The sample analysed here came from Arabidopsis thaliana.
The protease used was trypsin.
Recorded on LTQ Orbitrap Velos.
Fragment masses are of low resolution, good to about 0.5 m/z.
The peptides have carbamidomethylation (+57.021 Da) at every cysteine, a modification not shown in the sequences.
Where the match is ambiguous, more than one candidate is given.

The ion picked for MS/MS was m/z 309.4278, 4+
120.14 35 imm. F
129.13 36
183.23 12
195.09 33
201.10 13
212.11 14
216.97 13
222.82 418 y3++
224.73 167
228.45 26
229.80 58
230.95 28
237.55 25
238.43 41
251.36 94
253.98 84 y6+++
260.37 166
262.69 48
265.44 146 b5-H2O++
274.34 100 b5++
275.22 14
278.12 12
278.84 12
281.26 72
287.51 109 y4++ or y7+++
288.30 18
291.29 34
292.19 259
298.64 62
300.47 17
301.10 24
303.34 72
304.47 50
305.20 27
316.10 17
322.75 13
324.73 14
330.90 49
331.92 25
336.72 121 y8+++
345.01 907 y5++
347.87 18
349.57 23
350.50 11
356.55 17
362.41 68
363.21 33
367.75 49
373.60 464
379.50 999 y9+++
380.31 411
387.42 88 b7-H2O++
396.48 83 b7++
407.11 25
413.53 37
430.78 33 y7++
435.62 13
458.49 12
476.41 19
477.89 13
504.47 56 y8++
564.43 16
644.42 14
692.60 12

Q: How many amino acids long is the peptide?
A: The peptide is 10 residues long.

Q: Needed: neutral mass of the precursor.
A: (m/z − 1.00728) × 4 = 1233.682 Da.

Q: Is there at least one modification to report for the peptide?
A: No, nothing to report.

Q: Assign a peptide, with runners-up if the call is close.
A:
#1 VKFTADELRR	almost certain, 99%

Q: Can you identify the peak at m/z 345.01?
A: Assignment for m/z 345.01: y5++, i.e. the last 5 residues (DELRR), charge 2+.